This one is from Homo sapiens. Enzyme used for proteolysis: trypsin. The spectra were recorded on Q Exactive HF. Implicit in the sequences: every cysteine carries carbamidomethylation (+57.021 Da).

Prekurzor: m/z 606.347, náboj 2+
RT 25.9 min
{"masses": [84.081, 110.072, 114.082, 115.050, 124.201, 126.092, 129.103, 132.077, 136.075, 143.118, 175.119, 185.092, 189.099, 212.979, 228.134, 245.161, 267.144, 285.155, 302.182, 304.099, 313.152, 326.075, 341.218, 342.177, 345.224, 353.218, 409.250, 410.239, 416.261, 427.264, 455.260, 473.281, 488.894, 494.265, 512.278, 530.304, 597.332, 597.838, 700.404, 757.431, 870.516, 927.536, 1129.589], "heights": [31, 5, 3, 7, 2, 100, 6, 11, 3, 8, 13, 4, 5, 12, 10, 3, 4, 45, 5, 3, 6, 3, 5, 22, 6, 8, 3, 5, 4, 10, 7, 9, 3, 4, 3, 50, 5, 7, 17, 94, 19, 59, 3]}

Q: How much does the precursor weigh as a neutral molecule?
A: 1210.679 Da; that is (m/z − 1.00728) times 2.

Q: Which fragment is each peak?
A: 175.12 -> y1, 473.28 -> y4, 757.43 -> y6, 228.13 -> b2, 341.22 -> b3, 455.26 -> b4, 427.26 -> a4, 597.84 -> precursor-17^2, 342.18 -> int(INN), 126.09 -> immonium K(ac)-17, 143.12 -> immonium K(ac)

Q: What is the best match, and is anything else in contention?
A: NLINNK[Acetyl]IANR (95%)

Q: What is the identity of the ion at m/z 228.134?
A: That's b2 at m/z 228.134, in other words the first 2 residues (NL), charge 1+.

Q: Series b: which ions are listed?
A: b2, b3 and b4.